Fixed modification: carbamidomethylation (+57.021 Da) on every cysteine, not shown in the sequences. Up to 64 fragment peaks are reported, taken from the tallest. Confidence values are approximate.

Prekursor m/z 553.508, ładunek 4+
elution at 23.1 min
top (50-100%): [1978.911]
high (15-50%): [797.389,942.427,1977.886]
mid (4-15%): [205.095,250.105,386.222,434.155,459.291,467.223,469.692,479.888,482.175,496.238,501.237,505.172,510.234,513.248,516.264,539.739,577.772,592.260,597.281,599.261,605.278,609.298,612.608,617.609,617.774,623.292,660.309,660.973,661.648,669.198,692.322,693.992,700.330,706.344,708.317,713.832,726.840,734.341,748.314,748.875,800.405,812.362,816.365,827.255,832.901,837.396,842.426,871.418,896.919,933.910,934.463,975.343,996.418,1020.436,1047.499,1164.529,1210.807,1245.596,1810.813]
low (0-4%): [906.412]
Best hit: MTPAEEGLHPTSYPWEHTK (80%)
Neutral mass: 2210.003 Da
Annotation: y5 at 700.330; y6 at 797.389; y10 at 1245.596; y10++ at 623.292; y15 at 1810.813; y17 at 1978.911; y17+++ at 660.309; y18+++ at 693.992; b11 at 1164.529; y7-H2O at 942.427; y15-H2O++ at 896.919; a2 at 205.095; internal-PAEEGL at 597.281

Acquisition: The sample was prepared from Periconia digitata. Sample details: strain: Y3 (CNCM I-4278); material: mycelium. Proteins were subjected to digestion with trypsin. The mass spectrometer was timsTOF Pro.